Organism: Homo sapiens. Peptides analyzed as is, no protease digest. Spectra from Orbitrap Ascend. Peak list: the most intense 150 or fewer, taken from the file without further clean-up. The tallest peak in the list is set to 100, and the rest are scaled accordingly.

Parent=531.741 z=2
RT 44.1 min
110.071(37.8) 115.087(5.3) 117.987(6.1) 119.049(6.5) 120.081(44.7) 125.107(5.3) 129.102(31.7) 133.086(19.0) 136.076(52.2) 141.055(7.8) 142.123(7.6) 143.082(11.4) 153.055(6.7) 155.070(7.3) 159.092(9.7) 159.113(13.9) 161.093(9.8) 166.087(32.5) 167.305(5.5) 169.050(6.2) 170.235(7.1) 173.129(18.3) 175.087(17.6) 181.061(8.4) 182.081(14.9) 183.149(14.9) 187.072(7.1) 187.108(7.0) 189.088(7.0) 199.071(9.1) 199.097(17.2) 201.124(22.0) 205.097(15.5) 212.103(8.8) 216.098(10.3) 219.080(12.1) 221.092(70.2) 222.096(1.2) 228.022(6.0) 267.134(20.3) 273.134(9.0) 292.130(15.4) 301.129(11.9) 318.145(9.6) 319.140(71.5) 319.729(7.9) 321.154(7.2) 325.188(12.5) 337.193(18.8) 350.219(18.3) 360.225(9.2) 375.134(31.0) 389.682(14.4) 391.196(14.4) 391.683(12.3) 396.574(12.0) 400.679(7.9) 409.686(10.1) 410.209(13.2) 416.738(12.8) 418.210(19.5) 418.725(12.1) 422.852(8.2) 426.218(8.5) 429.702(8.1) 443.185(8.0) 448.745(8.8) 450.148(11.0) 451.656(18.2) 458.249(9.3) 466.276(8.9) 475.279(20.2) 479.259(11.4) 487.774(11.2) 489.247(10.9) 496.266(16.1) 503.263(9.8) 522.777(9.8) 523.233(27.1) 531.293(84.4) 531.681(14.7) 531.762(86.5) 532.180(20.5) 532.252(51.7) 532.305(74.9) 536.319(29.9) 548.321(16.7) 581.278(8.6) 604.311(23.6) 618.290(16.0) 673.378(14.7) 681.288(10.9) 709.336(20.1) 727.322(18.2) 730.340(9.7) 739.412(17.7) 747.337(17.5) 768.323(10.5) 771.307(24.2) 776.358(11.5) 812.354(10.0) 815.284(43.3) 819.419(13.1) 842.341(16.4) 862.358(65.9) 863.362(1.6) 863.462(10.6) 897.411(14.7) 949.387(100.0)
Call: LSDEEAVHY
Match probability: 99%
Modified residues: none; Bonds covered: 8 of 8; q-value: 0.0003; Protein: Phosphatidylinositol 3-kinase catalytic subunit type 3 (PIK3C3, Q8NEB9); Residues: 850-858; Measured neutral mass: 1061.467 Da
Assigned peaks:
110.071  Imm-H
136.076  Imm-Y
173.129  a2
182.081  y1
201.124  b2
301.129  y2-H2O
319.140  y2
418.210  y3
489.247  y4
523.233  precursor-NH3^2+
618.290  y5
747.337  y6
862.358  y7
863.362  y7 13C
949.387  y8